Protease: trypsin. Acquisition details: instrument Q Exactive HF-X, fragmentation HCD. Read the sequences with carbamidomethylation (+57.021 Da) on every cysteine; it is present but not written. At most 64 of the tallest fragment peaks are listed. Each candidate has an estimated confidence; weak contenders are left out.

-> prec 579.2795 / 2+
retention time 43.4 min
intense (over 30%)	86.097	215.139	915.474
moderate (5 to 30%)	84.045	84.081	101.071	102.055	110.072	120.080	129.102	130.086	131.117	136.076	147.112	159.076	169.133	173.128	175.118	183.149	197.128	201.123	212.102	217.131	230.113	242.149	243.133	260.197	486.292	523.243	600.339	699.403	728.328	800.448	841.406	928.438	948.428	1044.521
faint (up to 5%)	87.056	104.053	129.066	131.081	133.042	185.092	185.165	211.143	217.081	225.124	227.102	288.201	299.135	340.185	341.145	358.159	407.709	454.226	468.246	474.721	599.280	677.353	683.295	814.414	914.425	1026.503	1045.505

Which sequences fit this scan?
TGASIEMSYAK
How sure: almost certain, 99%
Close rivals: n/a

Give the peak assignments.
immonium E-H2O (84.045) | immonium K-NH3 (84.081) | immonium L/I (86.097) | immonium E (102.055) | immonium M (104.053) | y1-H2O (129.102) | y1-NH3 (130.086) | a2 (131.081) | immonium Y (136.076) | y1 (147.112) | b2 (159.076) | y2-NH3 (201.123) | b3-H2O (212.102) | b3 (230.113) | b4-H2O (299.135) | y4 (468.246) | y5 (599.280) | y6 (728.328) | y7 (841.406) | y8 (928.438)

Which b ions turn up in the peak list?
b2 and b3.

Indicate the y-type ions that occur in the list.
y1, y4, y5, y6, y7 and y8.